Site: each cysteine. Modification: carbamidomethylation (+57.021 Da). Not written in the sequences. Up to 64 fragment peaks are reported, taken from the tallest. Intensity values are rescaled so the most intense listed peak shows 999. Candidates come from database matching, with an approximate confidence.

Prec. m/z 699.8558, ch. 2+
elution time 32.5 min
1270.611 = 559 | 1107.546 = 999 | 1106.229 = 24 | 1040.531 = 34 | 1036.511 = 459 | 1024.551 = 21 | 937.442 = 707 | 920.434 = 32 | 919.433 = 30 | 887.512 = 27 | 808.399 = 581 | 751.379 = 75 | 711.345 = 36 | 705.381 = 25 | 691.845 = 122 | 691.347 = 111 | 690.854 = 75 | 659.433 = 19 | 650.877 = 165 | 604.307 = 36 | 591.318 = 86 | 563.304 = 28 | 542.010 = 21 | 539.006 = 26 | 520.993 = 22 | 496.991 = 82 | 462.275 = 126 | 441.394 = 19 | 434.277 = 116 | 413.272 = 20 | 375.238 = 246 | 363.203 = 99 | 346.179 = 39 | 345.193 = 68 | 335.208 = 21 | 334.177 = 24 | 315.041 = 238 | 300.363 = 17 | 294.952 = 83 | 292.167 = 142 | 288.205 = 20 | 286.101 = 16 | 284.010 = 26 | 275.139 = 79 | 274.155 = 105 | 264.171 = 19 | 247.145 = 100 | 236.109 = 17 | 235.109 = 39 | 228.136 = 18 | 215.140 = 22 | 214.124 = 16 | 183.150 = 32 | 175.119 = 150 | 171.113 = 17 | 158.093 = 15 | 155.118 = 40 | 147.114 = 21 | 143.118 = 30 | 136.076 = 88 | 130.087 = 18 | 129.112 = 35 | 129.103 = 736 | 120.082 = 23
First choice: KYAVEGFNDSLR (confidence 99%)
PTMs: none | Elemental formula: C62H95N17O20 | Theoretical neutral mass: 1397.6939 Da | Share of listed intensity explained: 73% | Cleavages seen: 10 of 11 | Protein's organism: Homo sapiens
Peak identities: 175.119 y1; 288.205 y2; 375.238 y3; 604.307 y5; 751.379 y6; 808.399 y7; 937.442 y8; 1036.511 y9; 1107.546 y10; 1270.611 y11; 292.167 b2; 363.203 b3; 462.275 b4; 591.318 b5; 158.093 y1-17; 919.433 y8-18; 274.155 b2-18; 275.139 b2-17; 345.193 b3-18; 346.179 b3-17; 264.171 a2; 335.208 a3; 434.277 a4; 690.854 parent-18^2; 691.347 parent-17^2; 143.118 internal AV-28; 171.113 internal AV; 235.109 internal YA; 334.177 internal YAV; 120.082 imm(F); 136.076 imm(Y); 691.845 parent-17^2 iso1; 920.434 y8-18 iso1

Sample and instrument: Biological source: Homo sapiens. The experiment used HCD for fragmentation.